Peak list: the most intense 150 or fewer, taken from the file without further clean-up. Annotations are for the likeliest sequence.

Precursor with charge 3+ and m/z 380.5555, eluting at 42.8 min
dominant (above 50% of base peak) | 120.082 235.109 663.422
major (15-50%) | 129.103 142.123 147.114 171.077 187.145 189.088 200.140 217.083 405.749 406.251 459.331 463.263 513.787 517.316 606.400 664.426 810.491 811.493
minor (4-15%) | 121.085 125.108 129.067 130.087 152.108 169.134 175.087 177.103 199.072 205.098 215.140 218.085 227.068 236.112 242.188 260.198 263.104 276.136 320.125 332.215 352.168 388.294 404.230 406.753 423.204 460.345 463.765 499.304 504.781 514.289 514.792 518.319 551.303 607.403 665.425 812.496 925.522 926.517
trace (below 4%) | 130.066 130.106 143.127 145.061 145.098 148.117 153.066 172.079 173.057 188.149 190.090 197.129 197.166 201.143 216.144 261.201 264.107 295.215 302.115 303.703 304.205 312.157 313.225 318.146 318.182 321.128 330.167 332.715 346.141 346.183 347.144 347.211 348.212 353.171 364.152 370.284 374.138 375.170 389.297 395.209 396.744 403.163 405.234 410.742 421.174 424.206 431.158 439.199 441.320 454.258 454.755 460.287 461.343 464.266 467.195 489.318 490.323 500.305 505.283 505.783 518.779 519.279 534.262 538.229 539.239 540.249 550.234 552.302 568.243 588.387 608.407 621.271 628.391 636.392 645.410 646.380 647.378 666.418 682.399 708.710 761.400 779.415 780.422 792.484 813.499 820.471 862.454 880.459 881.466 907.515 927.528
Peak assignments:
y2+ +KL 260.20
y3+ +K 388.29
y4+ +A 459.33
y5+ +F 606.40
y5++ 303.70
y6+ +G 663.42
y6++ 332.22
y7+ +F 810.49
y7++ 405.75
y8+ +D 925.52
y8++ 463.26
y9++ +T 513.79
b2+ +LT 215.14
b3+ +D 330.17
b5+ +FG 534.26
b8+ +FAK 880.46
b9++ +K 504.78
y2-H2O+ 242.19
y3-H2O+ 370.28
y4-H2O+ 441.32
y8-H2O+ 907.52
y8-H2O++ 454.26
b2-H2O+ 197.13
b3-H2O+ 312.16
b8-H2O+ 862.45
a2+ 187.15
internal FG-CO 177.10
internal TD-CO 189.09
internal TD-H2O 199.07
internal AK 200.14
internal FG 205.10
internal TD 217.08
internal DF-CO 235.11
internal DF 263.10
internal GFA 276.14
internal DFG 320.13
internal TDF-H2O 346.14
internal FAK 347.21
internal FGF 352.17
internal TDF 364.15
internal GFAK 404.23
internal TDFG 421.17
internal FGFA 423.20
internal DFGF 467.20
imm F 120.08
imm F isotope 121.09
a2+ isotope 188.15
internal TD-CO isotope 190.09
internal AK isotope 201.14
b2+ isotope 216.14
internal TD isotope 218.09
internal DF-CO isotope 236.11
y2+ isotope 261.20
internal DF isotope 264.11
y5++ isotope 304.21
internal DFG isotope 321.13
y6++ isotope 332.72
internal TDF-H2O isotope 347.14
internal FAK isotope 348.21
internal FGF isotope 353.17
y3+ isotope 389.30
internal GFAK isotope 405.23
y7++ isotope 406.25
y7++ 2nd isotope 406.75
internal FGFA isotope 424.21
y8++ isotope 463.77
y8++ 2nd isotope 464.27
b9++ isotope 505.28
b9++ 2nd isotope 505.78
y9++ isotope 514.29
y9++ 2nd isotope 514.79
y5+ isotope 607.40
y5+ 2nd isotope 608.41
y6+ isotope 664.43
y6+ 2nd isotope 665.43
y7+ isotope 811.49
y7+ 2nd isotope 812.50
y7+ 3rd isotope 813.50
b8+ isotope 881.47
y8+ isotope 926.52
y8+ 2nd isotope 927.53
ID: LTDFGFAKKL (high, 99%)
Modified residues: none
Monoisotopic mass: 1138.6386 Da
Explained intensity: 76%
Neutral mass: 1138.645 Da
Residues the ladder does not order: none

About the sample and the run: The origin of the sample is Homo sapiens. Fragmentation method: HCD.